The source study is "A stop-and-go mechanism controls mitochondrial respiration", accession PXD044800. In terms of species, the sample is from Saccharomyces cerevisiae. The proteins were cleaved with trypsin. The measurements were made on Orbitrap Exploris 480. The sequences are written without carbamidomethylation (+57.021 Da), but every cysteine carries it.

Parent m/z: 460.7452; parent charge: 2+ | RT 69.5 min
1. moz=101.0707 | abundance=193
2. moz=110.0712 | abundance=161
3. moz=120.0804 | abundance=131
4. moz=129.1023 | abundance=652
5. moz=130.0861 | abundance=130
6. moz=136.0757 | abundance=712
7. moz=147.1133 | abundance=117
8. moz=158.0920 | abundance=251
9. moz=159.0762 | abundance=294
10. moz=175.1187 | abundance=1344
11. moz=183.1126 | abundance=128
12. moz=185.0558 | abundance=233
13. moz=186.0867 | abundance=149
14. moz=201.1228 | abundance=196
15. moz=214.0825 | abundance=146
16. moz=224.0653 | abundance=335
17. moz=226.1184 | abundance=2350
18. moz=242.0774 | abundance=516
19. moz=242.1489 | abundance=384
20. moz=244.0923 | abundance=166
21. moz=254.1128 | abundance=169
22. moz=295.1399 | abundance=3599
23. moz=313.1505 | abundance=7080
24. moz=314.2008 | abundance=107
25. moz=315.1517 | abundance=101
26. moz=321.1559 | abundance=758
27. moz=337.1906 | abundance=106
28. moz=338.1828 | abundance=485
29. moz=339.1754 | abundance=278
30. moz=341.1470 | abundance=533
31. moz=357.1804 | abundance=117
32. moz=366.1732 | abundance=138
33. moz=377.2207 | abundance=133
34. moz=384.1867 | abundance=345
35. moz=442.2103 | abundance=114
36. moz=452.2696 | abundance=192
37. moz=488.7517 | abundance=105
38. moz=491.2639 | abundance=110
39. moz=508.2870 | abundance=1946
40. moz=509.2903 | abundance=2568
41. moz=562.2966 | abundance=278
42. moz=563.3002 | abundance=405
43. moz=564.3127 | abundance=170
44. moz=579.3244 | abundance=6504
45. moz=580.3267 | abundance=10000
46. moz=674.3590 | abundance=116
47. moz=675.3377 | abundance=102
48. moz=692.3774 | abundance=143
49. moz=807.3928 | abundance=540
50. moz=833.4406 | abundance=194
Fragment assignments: y1 (147.1133), y2 (337.1906), y4 (564.3127), y5 (692.3774), y6 (807.3928), b3 (357.1804), y1-H2O (129.1023), y1-NH3 (130.0861), y5-NH3 (675.3377), y5-NH3²⁺ (338.1828), a2 (201.1228), imm. Q (101.0707)
What it could be: {"IDQLNW[+3.9949]K": "40%"}
Neutral mass: 919.476 Da